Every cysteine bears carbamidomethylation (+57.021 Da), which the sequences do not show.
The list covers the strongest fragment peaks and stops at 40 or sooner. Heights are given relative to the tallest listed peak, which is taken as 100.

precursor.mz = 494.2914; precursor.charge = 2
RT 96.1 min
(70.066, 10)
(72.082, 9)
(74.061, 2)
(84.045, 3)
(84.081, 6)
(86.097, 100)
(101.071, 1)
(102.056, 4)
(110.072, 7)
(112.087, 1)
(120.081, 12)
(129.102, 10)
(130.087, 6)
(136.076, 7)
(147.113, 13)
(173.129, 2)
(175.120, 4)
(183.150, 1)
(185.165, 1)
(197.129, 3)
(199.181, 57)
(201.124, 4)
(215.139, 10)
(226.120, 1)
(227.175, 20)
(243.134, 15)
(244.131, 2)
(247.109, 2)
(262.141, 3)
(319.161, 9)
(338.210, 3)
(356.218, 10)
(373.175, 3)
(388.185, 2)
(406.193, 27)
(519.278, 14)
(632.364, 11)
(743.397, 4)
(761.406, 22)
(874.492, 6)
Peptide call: LLEIISGDK, secure, 99%
Formula: C44H78N10O15; Matched intensity: 85%; Backbone bonds with an ion: 8 of 8; Protein match: Spectrin beta chain (sma-1, G5EFW3); Measured neutral mass: 986.568 Da; Order taken from the database: none
Fragment matches: 86.097 imm L/I; 199.181 a2; 406.193 y4; 761.406 y7; 227.175 b2; 243.134 internal-LE; 519.278 y5; 147.113 y1; 632.364 y6; 129.102 y1-H2O; 215.139 internal-LE-CO; 356.218 b3; 319.161 y3; 130.087 y1-NH3; 84.081 imm K-NH3; 874.492 y8; 201.124 internal-IS; 102.056 imm E; 743.397 y7-H2O; 262.141 y2; 373.175 internal-ISGD; 84.045 imm E-H2O; 338.210 b3-H2O; 388.185 y4-H2O; 244.131 y2-H2O; 173.129 internal-IS-CO

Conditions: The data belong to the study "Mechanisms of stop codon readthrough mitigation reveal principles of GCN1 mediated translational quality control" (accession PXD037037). Species listed for the study: Caenorhabditis elegans and Homo sapiens. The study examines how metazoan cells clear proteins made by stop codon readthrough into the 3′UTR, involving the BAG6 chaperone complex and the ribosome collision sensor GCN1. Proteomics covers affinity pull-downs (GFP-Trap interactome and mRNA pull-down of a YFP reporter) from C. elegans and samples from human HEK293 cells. Proteins were digested with trypsin. The peptide ions were fragmented by HCD; the mass spectrometer was Q Exactive HF.